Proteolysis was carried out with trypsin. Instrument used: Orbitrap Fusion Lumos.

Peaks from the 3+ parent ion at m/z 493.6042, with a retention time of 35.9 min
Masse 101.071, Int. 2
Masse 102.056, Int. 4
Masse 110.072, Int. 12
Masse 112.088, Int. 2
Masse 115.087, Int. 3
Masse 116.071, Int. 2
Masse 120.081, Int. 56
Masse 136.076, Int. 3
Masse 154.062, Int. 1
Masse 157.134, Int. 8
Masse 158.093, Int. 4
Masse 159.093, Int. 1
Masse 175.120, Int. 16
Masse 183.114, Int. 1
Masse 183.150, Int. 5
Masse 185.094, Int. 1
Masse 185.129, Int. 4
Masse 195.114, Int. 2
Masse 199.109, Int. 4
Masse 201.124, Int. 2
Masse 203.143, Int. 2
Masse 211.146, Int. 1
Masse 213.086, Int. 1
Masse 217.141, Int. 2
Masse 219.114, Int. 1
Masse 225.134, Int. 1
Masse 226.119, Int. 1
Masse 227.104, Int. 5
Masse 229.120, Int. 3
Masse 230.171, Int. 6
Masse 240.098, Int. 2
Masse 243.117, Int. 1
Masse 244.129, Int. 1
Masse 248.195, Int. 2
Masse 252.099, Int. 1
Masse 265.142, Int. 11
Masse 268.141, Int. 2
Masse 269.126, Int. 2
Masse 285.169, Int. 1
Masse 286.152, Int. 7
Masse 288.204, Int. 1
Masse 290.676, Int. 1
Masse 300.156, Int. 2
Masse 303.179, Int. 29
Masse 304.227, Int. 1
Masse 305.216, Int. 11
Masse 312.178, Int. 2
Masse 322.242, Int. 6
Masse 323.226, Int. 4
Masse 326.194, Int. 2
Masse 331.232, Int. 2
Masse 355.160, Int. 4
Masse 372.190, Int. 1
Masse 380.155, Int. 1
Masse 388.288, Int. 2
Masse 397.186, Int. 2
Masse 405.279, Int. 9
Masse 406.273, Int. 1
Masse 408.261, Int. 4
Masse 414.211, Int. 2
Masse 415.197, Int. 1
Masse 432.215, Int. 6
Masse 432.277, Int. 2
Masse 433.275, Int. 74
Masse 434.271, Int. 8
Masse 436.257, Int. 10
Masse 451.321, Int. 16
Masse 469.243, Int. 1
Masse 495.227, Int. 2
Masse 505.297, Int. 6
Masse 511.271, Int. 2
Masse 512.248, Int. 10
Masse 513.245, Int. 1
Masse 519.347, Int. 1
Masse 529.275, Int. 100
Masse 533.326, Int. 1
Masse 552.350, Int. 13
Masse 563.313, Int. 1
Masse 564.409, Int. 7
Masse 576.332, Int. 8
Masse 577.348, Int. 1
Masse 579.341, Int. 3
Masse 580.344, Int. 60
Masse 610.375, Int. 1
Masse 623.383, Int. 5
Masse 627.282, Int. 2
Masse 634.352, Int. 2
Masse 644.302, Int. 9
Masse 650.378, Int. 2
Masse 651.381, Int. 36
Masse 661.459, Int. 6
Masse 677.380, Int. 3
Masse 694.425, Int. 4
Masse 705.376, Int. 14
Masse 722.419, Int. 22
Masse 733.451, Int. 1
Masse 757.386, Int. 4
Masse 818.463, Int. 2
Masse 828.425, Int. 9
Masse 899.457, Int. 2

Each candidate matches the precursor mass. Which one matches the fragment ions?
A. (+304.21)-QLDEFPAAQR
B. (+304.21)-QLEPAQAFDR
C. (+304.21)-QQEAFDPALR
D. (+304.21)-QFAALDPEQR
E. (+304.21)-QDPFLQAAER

D - (+304.21)-QFAALDPEQR. The b and y ion matches total 3 for A, 3 for B, 3 for C, 12 for D and 2 for E.

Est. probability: 99%
Annotated peaks: 101.071 -> immonium Q | 102.056 -> immonium E | 112.088 -> immonium R-NH3 | 120.081 -> immonium F | 157.134 -> internal AL-CO | 158.093 -> y1-NH3 | 175.120 -> y1 | 185.094 -> internal DP-CO | 185.129 -> internal AL | 199.109 -> internal PE-CO | 201.124 -> internal LD-CO | 213.086 -> internal DP | 219.114 -> internal FA | 227.104 -> internal PE | 229.120 -> internal LD | 265.142 -> y4++ | 285.169 -> y2-H2O | 286.152 -> y2-NH3 | 300.156 -> internal ALD | 303.179 -> y2 | 305.216 -> whole tag | 355.160 -> internal PEQ | 405.279 -> a1 | 414.211 -> y3-H2O | 415.197 -> y3-NH3 | 433.275 -> b1 | 512.248 -> y4-NH3 | 529.275 -> y4 | 552.350 -> a2 | 563.313 -> b2-NH3 | 580.344 -> b2 | 623.383 -> a3 | 627.282 -> y5-NH3 | 634.352 -> b3-NH3 | 644.302 -> y5 | 651.381 -> b3 | 694.425 -> a4 | 722.419 -> b4 | 757.386 -> y6 | 828.425 -> y7 | 899.457 -> y8